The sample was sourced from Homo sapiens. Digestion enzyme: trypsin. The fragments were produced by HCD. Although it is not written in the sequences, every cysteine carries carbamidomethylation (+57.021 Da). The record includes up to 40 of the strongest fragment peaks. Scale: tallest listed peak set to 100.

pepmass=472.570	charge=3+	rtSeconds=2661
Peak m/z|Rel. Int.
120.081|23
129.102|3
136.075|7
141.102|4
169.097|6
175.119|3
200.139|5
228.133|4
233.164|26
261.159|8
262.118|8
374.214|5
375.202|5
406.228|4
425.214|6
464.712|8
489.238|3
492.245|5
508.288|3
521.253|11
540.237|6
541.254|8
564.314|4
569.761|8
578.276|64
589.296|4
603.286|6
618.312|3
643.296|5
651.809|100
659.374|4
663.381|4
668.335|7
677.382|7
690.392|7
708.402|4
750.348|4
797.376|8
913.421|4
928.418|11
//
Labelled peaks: 120.08 F immonium; 136.08 Y immonium; 175.12 y1; 200.14 int. NL-CO; 228.13 int. NL; 233.16 a2; 261.16 b2; 262.12 int. FN; 375.20 b3; 425.21 y3; 464.71 y7++; 521.25 y8++; 540.24 y4; 569.76 y9-NH3++; 578.28 y9++; 643.30 y10-NH3++; 651.81 y10++; 668.34 y5; 797.38 y6; 928.42 y7
Potential peptides: {"IFNLMEKDSYR": 0.99}
PTMs: none | Elemental formula: C63H98N16O19S | Cleavages seen: 9 of 10 | Protein's organism: Homo sapiens | Residues the ladder does not order: S9-Y10